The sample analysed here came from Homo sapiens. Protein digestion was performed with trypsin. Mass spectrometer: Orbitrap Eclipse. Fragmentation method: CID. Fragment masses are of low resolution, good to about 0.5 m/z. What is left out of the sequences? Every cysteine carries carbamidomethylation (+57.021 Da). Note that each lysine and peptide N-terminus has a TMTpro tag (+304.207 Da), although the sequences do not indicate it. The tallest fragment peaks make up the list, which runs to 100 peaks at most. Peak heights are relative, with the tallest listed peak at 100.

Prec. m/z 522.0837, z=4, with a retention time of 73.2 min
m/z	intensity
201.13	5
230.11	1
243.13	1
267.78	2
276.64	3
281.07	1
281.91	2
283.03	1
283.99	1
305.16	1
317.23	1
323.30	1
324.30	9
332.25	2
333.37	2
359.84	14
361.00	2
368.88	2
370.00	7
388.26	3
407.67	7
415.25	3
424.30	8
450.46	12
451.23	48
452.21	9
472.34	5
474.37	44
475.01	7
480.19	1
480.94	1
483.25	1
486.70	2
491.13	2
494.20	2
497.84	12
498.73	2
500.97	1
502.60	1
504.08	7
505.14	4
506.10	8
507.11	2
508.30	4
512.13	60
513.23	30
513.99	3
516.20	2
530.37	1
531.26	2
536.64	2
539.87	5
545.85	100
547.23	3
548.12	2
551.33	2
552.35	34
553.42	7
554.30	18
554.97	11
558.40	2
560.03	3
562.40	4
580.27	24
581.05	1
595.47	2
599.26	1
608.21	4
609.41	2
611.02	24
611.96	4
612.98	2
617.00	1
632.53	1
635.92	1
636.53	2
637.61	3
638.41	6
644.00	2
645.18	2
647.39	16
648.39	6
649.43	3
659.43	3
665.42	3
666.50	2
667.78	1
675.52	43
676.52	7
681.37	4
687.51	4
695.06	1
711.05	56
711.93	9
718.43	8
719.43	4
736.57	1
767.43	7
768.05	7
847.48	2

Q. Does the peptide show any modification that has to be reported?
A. No.

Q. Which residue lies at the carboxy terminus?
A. Lysine, symbol K.

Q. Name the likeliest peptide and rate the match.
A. KQELLEALTK
Match probability: 99%

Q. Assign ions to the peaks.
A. {"711.05": "b7²⁺", "451.23": "y1", "552.35": "y2", "611.02": "y8²⁺ or b5²⁺", "554.30": "b4²⁺", "647.39": "y3-H2O", "497.84": "b3²⁺", "452.21": "y1 isotope", "718.43": "y4-H2O", "553.42": "y2 isotope", "767.43": "b8²⁺", "665.42": "y3", "666.50": "y3 isotope"}